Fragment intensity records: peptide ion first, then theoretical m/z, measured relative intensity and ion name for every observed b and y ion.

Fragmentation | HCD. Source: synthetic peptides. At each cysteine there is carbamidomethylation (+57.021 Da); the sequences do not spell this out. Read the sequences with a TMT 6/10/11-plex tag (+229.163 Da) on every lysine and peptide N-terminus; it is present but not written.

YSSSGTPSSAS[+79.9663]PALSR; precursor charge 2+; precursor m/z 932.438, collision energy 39
175.119 36 y1
262.151 24 y2
375.235 11 y3
393.234 42 b1
446.272 2 y4
480.266 24 b2
543.325 100 y5
567.298 16 b3
654.330 15 b4
711.351 23 b5
812.399 59 b6
996.484 10 b8
1083.516 7 b9
1154.553 4 b10

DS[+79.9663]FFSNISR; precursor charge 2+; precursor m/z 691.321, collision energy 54
175.119 100 y1
262.151 19 y2
345.197 80 b1
375.235 7 y3
489.278 4 y4
512.195 2 b2
576.310 6 y5
723.378 2 y6

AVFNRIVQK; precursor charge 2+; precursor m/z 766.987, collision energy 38
301.207 70 b1
376.276 100 y1
400.276 64 b2
409.248 10 b5^2
436.798 7 y5^2
493.819 6 y6^2
504.334 42 y2
547.344 22 b3
579.353 13 b8^2
603.403 41 y3
616.887 9 y8^2
661.387 13 b4
716.487 40 y4
817.488 27 b5
930.572 8 b6
986.631 7 y6
1029.641 14 b7
1133.699 24 y7
1157.699 22 b8
1232.768 18 y8

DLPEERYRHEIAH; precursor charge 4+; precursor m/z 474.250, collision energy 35
156.077 100 y1
227.114 13 y2
303.653 6 y5^2
340.198 3 y3
345.197 44 b1
361.193 9 y8^3
404.207 63 y9^3
430.233 4 b8^3
458.281 40 b2
469.241 4 y4
475.919 8 b9^3
479.573 6 y11^3
485.264 4 b6^2
517.267 17 y12^3
518.934 50 b10^3
541.286 2 y8^2
555.334 2 b3
556.628 33 b11^3
566.795 1 b7^2
580.307 47 b12^3
605.807 5 y9^2
606.299 6 y5
644.846 4 b8^2
684.377 26 b4
718.855 7 y11^2
775.397 2 y12^2
777.897 2 b10^2
813.419 1 b5

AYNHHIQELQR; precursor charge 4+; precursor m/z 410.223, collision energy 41
175.119 100 y1
301.207 56 b1
303.178 53 y2
358.190 9 b4^2
416.262 21 y3
426.719 15 b5^2
464.271 32 b2
545.304 18 y4
578.314 82 b3
673.363 6 y5
715.372 100 b4
786.447 6 y6